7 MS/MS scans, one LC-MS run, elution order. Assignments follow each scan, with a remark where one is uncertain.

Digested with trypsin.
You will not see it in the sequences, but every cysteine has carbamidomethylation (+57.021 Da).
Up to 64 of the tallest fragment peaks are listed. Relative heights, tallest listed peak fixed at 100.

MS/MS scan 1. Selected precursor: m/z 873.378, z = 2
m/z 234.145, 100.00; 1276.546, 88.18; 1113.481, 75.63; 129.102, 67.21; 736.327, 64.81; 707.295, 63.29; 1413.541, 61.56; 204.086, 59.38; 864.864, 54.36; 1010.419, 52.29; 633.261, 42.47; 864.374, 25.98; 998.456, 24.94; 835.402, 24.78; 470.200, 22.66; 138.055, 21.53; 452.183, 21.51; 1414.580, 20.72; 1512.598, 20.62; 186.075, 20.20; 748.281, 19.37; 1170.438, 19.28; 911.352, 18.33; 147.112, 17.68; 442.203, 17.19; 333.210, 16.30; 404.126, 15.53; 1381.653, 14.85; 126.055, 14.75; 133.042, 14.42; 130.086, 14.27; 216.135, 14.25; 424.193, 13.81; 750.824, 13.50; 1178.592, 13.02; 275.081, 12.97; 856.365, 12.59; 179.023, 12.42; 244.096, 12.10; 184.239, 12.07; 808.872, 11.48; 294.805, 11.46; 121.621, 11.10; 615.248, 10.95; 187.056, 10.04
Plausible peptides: no reliable match
Measured neutral mass: 1744.741 Da

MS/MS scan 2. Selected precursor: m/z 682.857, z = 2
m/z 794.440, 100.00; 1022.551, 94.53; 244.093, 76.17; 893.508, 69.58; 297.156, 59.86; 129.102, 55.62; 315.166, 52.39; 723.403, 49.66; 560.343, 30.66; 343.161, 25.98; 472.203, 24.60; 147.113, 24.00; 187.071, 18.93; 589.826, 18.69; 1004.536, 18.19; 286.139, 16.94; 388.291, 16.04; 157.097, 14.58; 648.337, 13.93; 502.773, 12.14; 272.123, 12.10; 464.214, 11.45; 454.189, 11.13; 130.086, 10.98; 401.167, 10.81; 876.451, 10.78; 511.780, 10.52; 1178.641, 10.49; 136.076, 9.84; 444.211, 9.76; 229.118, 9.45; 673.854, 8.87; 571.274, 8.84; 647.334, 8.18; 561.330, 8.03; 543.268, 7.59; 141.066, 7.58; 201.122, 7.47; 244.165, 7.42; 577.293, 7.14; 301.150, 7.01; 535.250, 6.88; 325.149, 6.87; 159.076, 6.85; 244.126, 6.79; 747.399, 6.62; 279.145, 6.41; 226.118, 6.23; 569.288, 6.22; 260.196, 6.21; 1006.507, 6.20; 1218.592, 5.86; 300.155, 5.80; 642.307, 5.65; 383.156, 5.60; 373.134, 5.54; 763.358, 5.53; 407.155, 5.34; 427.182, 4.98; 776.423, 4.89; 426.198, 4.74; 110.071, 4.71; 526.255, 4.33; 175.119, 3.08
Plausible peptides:
1. DAGLDVYDQVK[Methyl]K - moderate, 70%
2. DAGLDVYD[Methyl]QVKK - very low, 15%
Positional isomers that this scan does not fully resolve.
Measured neutral mass: 1363.699 Da
Annotated peaks (best match):
m/z 794.440, 100.00 "y6"; 1022.551, 94.53 "unassigned"; 244.093, 76.17 "b3"; 893.508, 69.58 "y7"; 297.156, 59.86 "unassigned"; 129.102, 55.62 "y1-H2O"; 315.166, 52.39 "unassigned"; 723.403, 49.66 "unassigned"; 560.343, 30.66 "unassigned"; 343.161, 25.98 "int(DQV)"; 472.203, 24.60 "b5"; 147.113, 24.00 "y1"; 187.071, 18.93 "b2"; 589.826, 18.69 "y10 2+"; 1004.536, 18.19 "unassigned"; 286.139, 16.94 "int(GLD)"; 388.291, 16.04 "y3"; 157.097, 14.58 "unassigned"; 648.337, 13.93 "unassigned"; 502.773, 12.14 "unassigned"; 272.123, 12.10 "unassigned"; 464.214, 11.45 "unassigned"; 454.189, 11.13 "b5-H2O"; 130.086, 10.98 "y1-NH3"; 401.167, 10.81 "unassigned"; 876.451, 10.78 "unassigned"; 511.780, 10.52 "unassigned"; 1178.641, 10.49 "y10"; 136.076, 9.84 "imm. Y"; 444.211, 9.76 "a5"; 229.118, 9.45 "unassigned"; 673.854, 8.87 "parent-H2O 2+"; 571.274, 8.84 "b6"; 647.334, 8.18 "unassigned"; 561.330, 8.03 "unassigned"; 543.268, 7.59 "unassigned"; 141.066, 7.58 "unassigned"; 201.122, 7.47 "unassigned"; 244.165, 7.42 "unassigned"; 577.293, 7.14 "unassigned"; 301.150, 7.01 "unassigned"; 535.250, 6.88 "unassigned"; 325.149, 6.87 "unassigned"; 159.076, 6.85 "a2"; 244.126, 6.79 "unassigned"; 747.399, 6.62 "unassigned"; 279.145, 6.41 "unassigned"; 226.118, 6.23 "unassigned"; 569.288, 6.22 "unassigned"; 260.196, 6.21 "unassigned"; 1006.507, 6.20 "unassigned"; 1218.592, 5.86 "b11"; 300.155, 5.80 "unassigned"; 642.307, 5.65 "unassigned"; 383.156, 5.60 "unassigned"; 373.134, 5.54 "unassigned"; 763.358, 5.53 "unassigned"; 407.155, 5.34 "int(YDQ)"; 427.182, 4.98 "unassigned"; 776.423, 4.89 "y6-H2O"; 426.198, 4.74 "unassigned"; 110.071, 4.71 "unassigned"; 526.255, 4.33 "unassigned"; 175.119, 3.08 "unassigned"

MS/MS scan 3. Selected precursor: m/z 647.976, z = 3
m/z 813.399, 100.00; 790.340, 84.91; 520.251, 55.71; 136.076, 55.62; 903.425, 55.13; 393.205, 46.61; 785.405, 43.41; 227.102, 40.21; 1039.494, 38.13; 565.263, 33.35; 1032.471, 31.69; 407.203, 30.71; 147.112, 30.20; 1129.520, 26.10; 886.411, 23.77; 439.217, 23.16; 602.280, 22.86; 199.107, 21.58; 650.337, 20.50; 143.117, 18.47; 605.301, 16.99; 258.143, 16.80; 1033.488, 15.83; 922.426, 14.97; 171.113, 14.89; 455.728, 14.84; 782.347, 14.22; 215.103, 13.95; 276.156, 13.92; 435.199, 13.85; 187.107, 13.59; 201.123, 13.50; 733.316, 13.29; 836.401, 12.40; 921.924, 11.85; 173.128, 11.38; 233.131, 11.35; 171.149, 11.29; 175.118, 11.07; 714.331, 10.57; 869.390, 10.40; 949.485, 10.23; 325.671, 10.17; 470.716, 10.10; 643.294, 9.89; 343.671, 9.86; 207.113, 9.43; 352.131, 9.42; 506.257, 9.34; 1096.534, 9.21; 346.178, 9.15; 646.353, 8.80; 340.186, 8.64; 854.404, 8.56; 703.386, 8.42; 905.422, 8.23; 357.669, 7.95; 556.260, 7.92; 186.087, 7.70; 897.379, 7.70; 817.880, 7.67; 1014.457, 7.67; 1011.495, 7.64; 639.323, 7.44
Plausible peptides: unassigned
Measured neutral mass: 1940.906 Da

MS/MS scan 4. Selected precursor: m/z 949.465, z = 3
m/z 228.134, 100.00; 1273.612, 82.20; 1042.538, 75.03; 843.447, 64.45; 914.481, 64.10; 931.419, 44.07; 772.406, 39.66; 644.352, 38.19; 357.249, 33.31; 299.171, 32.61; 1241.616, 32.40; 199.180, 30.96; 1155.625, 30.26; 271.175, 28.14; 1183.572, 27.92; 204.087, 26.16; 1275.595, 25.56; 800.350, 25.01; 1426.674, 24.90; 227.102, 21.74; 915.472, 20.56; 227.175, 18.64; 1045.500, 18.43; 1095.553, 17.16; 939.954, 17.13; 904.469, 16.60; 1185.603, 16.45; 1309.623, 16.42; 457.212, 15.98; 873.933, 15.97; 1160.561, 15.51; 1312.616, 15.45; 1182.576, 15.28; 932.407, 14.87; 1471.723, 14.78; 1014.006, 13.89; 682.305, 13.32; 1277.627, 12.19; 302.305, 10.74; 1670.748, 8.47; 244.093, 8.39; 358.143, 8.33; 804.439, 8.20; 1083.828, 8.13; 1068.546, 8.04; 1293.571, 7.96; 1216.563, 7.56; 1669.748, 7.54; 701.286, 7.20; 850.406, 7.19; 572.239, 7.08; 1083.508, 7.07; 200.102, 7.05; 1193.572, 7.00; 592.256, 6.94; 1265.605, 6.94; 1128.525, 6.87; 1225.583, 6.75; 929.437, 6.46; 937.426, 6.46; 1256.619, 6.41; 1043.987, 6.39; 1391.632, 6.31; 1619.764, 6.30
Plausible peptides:
1. AGVAPEMVDEVKM[Oxidation]GCVIQAAQGQNVAR selected as M+2 - high, 90%
2. AGVAPEM[Oxidation]VDEVKMGCVIQAAQGQNVAR selected as M+2 - very low, 10%
Positional isomers that this scan does not fully resolve.
Modified residues: oxidation on M13 | Elemental formula: C117H198N36O40S3 | Measured neutral mass: 2845.373 Da (M+2 peak)
Annotated peaks (best match):
m/z 228.134, 100.00 "b3"; 1273.612, 82.20 "y23 2+"; 1042.538, 75.03 "y10"; 843.447, 64.45 "y8"; 914.481, 64.10 "y9"; 931.419, 44.07 "unassigned"; 772.406, 39.66 "y7"; 644.352, 38.19 "y6"; 357.249, 33.31 "unassigned"; 299.171, 32.61 "b4"; 1241.616, 32.40 "y23-CH4SO 2+"; 199.180, 30.96 "unassigned"; 1155.625, 30.26 "y11"; 271.175, 28.14 "a4"; 1183.572, 27.92 "unassigned"; 204.087, 26.16 "unassigned"; 1275.595, 25.56 "unassigned"; 800.350, 25.01 "unassigned"; 1426.674, 24.90 "unassigned"; 227.102, 21.74 "int(PE)"; 915.472, 20.56 "unassigned"; 227.175, 18.64 "unassigned"; 1045.500, 18.43 "y19 2+"; 1095.553, 17.16 "unassigned"; 939.954, 17.13 "unassigned"; 904.469, 16.60 "unassigned"; 1185.603, 16.45 "unassigned"; 1309.623, 16.42 "unassigned"; 457.212, 15.98 "int(PEMV)"; 873.933, 15.97 "y16 2+"; 1160.561, 15.51 "y21 2+"; 1312.616, 15.45 "unassigned"; 1182.576, 15.28 "unassigned"; 932.407, 14.87 "unassigned"; 1471.723, 14.78 "y14"; 1014.006, 13.89 "unassigned"; 682.305, 13.32 "unassigned"; 1277.627, 12.19 "unassigned"; 302.305, 10.74 "unassigned"; 1670.748, 8.47 "unassigned"; 244.093, 8.39 "unassigned"; 358.143, 8.33 "int(PEM)"; 804.439, 8.20 "unassigned"; 1083.828, 8.13 "unassigned"; 1068.546, 8.04 "unassigned"; 1293.571, 7.96 "unassigned"; 1216.563, 7.56 "y22-NH3 2+"; 1669.748, 7.54 "unassigned"; 701.286, 7.20 "unassigned"; 850.406, 7.19 "unassigned"; 572.239, 7.08 "int(PEMVD)"; 1083.508, 7.07 "unassigned"; 200.102, 7.05 "int(QA)"; 1193.572, 7.00 "b23 2+"; 592.256, 6.94 "unassigned"; 1265.605, 6.94 "unassigned"; 1128.525, 6.87 "unassigned"; 1225.583, 6.75 "unassigned"; 929.437, 6.46 "unassigned"; 937.426, 6.46 "unassigned"; 1256.619, 6.41 "unassigned"; 1043.987, 6.39 "unassigned"; 1391.632, 6.31 "unassigned"; 1619.764, 6.30 "unassigned"

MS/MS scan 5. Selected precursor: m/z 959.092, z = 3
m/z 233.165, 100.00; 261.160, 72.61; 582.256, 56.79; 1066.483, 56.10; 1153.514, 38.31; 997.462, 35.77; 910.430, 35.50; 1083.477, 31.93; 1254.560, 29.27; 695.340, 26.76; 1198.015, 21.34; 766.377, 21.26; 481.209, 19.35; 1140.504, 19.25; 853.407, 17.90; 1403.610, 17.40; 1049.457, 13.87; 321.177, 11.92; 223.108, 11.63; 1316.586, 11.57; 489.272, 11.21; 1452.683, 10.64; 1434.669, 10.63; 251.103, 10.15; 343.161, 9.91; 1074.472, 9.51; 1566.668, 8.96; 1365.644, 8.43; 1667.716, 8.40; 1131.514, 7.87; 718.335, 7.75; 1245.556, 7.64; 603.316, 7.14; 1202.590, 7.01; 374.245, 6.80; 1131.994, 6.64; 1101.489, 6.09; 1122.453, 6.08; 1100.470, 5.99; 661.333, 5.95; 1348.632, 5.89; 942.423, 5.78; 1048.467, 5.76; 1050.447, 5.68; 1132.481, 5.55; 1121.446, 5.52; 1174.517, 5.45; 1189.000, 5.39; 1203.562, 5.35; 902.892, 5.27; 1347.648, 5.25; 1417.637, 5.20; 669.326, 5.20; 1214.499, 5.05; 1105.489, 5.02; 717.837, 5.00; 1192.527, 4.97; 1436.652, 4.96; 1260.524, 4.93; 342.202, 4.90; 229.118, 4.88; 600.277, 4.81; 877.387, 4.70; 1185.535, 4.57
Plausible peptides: no confident match
Measured neutral mass: 2874.254 Da

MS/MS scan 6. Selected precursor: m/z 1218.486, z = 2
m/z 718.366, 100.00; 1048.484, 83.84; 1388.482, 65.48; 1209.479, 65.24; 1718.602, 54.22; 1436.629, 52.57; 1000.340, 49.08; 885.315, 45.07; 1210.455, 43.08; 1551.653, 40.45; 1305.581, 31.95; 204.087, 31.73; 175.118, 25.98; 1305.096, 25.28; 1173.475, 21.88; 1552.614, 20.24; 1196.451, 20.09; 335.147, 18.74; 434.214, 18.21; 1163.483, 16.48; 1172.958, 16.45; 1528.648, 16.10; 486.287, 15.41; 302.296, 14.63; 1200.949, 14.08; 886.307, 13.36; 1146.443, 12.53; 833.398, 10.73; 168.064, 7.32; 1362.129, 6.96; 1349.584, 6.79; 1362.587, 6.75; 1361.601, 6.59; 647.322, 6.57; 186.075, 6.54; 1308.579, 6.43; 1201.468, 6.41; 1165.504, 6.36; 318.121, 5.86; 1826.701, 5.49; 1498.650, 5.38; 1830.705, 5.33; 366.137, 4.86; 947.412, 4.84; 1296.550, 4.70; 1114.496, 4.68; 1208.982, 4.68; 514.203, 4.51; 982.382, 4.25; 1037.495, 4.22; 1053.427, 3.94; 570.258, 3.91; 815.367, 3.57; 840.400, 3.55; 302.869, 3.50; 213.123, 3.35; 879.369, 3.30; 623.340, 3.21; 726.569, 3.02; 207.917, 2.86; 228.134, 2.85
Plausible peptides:
1. GSWGTVCDDSWDTNDANVVCR + a sodium ion in place of a proton (+21.982 Da) (site open) - high, 90%
Measured neutral mass: 2434.957 Da
Annotated peaks:
m/z 718.366, 100.00 "y6"; 1048.484, 83.84 "y9"; 1388.482, 65.48 "b12"; 1209.479, 65.24 "parent-H2O 2+"; 1718.602, 54.22 "b15"; 1436.629, 52.57 "y12"; 1000.340, 49.08 "b9"; 885.315, 45.07 "b8"; 1210.455, 43.08 "unassigned"; 1551.653, 40.45 "y13"; 1305.581, 31.95 "unassigned"; 204.087, 31.73 "unassigned"; 175.118, 25.98 "y1"; 1305.096, 25.28 "unassigned"; 1173.475, 21.88 "unassigned"; 1552.614, 20.24 "unassigned"; 1196.451, 20.09 "unassigned"; 335.147, 18.74 "y2"; 434.214, 18.21 "y3"; 1163.483, 16.48 "unassigned"; 1172.958, 16.45 "unassigned"; 1528.648, 16.10 "unassigned"; 486.287, 15.41 "unassigned"; 302.296, 14.63 "unassigned"; 1200.949, 14.08 "unassigned"; 886.307, 13.36 "unassigned"; 1146.443, 12.53 "y19 2+"; 833.398, 10.73 "y7"; 168.064, 7.32 "unassigned"; 1362.129, 6.96 "unassigned"; 1349.584, 6.79 "y11"; 1362.587, 6.75 "unassigned"; 1361.601, 6.59 "unassigned"; 647.322, 6.57 "y5"; 186.075, 6.54 "unassigned"; 1308.579, 6.43 "unassigned"; 1201.468, 6.41 "unassigned"; 1165.504, 6.36 "unassigned"; 318.121, 5.86 "y2-NH3"; 1826.701, 5.49 "unassigned"; 1498.650, 5.38 "unassigned"; 1830.705, 5.33 "y15-H2O"; 366.137, 4.86 "unassigned"; 947.412, 4.84 "unassigned"; 1296.550, 4.70 "unassigned"; 1114.496, 4.68 "unassigned"; 1208.982, 4.68 "unassigned"; 514.203, 4.51 "unassigned"; 982.382, 4.25 "unassigned"; 1037.495, 4.22 "unassigned"; 1053.427, 3.94 "y18 2+"; 570.258, 3.91 "b6-H2O"; 815.367, 3.57 "y7-H2O"; 840.400, 3.55 "unassigned"; 302.869, 3.50 "unassigned"; 213.123, 3.35 "unassigned"; 879.369, 3.30 "unassigned"; 623.340, 3.21 "unassigned"; 726.569, 3.02 "unassigned"; 207.917, 2.86 "unassigned"; 228.134, 2.85 "unassigned"

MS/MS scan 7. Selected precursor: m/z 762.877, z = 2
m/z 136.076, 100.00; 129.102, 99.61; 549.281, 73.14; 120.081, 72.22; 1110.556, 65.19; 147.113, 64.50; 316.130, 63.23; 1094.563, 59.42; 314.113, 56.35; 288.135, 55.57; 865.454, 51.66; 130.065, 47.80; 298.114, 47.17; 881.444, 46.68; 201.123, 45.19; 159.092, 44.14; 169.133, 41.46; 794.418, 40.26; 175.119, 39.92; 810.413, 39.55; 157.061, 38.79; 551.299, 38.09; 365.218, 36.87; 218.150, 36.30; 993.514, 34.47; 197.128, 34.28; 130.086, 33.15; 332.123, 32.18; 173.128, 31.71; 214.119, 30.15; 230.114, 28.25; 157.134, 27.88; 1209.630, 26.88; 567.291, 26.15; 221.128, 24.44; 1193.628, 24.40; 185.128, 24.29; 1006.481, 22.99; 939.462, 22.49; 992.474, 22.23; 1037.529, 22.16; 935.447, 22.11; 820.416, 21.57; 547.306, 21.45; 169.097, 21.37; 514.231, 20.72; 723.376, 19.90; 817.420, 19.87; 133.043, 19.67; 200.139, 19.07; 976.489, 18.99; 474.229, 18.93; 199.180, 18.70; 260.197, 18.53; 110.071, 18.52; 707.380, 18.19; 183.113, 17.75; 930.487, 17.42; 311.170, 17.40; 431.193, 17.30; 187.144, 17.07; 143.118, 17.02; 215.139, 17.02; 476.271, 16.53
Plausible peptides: unknown
Measured neutral mass: 1523.739 Da